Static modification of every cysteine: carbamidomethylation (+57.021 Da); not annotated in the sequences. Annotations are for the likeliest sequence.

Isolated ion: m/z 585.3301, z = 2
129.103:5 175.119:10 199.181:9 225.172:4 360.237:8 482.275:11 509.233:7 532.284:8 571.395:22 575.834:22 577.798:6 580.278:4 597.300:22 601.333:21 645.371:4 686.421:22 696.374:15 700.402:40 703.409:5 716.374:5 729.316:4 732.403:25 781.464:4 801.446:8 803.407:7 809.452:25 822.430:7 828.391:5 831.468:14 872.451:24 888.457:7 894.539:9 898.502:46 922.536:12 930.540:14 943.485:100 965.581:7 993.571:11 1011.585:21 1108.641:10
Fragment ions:
175.119  y1 +R
601.333  y5
700.402  y6 +V
872.451  y8 +GD
943.485  y9 +A
199.181  a2
ID: IIAGDVPESLR
Estimated probability: 0.99
Close rivals: -
Modified residues: none
Formula: C51H88N14O17
Explained intensity: 33%
Cleavages seen: 5 of 10
Source protein: Clp R domain-containing protein (PPAR00522_LOCUS20450, A0A7S0YRK3)
Location: 331-341
Precursor neutral mass: 1168.646 Da
Stretches of unproven order: G4-D5, P7-L10
Probably co-isolated: RLPDDVLIAR (2+), giving b4 482.275, y5 571.395, b5 597.300, y6 686.421, b6 696.374, y7 801.446, b7 809.452, y8 898.502, b8 922.536, b9 993.571, y9 1011.585

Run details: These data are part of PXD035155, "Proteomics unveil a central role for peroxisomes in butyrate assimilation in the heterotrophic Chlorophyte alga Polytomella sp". The origin of the sample is Polytomella sp. SAG 198.80. Sample details: strain: SAG 198.80; material: cells; medium: HAP medium with acetate (1 gC/L); time: exponential growth phase. The digesting enzyme was trypsin. Acquired on Q Exactive HF.